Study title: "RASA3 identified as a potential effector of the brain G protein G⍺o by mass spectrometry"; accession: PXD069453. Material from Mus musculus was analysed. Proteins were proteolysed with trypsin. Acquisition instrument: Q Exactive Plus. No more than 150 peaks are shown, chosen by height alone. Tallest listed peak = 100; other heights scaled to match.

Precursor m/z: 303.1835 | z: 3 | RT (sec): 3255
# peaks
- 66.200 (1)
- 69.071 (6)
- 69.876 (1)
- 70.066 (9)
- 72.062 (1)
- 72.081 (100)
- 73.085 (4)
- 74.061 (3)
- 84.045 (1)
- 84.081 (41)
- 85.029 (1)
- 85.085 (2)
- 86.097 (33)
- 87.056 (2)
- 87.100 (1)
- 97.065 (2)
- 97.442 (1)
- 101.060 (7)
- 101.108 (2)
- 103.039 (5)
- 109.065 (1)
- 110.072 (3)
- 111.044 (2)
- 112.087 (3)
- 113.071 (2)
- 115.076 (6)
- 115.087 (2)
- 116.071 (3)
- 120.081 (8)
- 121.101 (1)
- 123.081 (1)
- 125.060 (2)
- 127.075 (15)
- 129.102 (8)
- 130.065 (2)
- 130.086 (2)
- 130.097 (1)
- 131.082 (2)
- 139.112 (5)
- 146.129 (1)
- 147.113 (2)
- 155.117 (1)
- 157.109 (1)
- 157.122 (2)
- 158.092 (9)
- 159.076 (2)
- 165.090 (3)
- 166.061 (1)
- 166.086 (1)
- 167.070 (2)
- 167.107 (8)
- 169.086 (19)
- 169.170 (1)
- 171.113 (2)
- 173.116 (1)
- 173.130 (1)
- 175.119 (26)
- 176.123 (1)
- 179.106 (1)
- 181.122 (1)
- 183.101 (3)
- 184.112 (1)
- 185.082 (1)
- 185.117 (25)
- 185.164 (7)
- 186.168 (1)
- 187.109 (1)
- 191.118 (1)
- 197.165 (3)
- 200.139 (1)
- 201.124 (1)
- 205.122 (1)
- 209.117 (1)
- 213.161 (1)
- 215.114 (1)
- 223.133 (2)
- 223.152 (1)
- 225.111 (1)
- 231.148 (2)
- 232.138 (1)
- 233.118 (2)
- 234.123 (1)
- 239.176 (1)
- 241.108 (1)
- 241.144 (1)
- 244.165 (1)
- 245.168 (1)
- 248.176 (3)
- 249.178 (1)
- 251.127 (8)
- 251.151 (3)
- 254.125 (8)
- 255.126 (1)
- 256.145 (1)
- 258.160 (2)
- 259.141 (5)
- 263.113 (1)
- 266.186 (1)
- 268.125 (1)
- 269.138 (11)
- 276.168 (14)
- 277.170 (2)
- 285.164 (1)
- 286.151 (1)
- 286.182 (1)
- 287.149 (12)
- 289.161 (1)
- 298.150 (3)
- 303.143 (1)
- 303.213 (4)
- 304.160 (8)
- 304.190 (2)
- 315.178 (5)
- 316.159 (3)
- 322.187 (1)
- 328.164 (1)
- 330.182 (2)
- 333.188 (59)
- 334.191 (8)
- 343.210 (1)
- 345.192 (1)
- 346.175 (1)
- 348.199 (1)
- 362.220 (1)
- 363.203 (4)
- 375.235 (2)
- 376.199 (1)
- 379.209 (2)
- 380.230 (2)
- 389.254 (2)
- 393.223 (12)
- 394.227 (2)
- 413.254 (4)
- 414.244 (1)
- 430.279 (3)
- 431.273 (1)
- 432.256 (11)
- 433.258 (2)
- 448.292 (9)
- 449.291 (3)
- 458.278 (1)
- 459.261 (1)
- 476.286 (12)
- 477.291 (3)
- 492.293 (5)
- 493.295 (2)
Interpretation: KFSIVGTR (95%)
Molecular formula: C41H70N12O11; Error: -0.0 ppm; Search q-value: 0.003; Protein match: Tropomodulin-1 (Tmod1, P49813); Protein's organism: Mus musculus; Precursor neutral mass: 906.529 Da; Order not shown by the fragments: K1-F2, G6-T7
Peak assignments:
  72.08 imm(V)
  73.09 imm(V) 13C
  74.06 imm(T)
  84.08 imm(K-NH3)
  85.09 imm(K-NH3) 13C
  86.10 imm(L/I)
  87.10 imm(L/I) 13C
  101.11 a1
  112.09 imm(R-NH3)
  120.08 imm(F)
  131.08 internal GT-CO
  157.11 y1-H2O
  158.09 y1-NH3
  159.08 internal GT
  173.13 internal SI-CO
  175.12 y1
  176.12 y1 13C
  185.16 internal IV-CO
  186.17 internal IV-CO 13C
  201.12 internal SI
  213.16 internal IV
  248.18 a2
  249.18 a2 13C
  258.16 b2-H2O
  259.14 b2-NH3
  276.17 b2
  277.17 b2 13C
  315.18 y3-H2O
  316.16 y3-NH3
  333.19 y3
  334.19 y3 13C
  345.19 b3-H2O
  346.18 b3-NH3
  363.20 b3
  414.24 y4-H2O
  432.26 y4
  433.26 y4 13C
  448.29 a4
  449.29 a4 13C
  458.28 b4-H2O
  459.26 b4-NH3
  476.29 b4
  477.29 b4 13C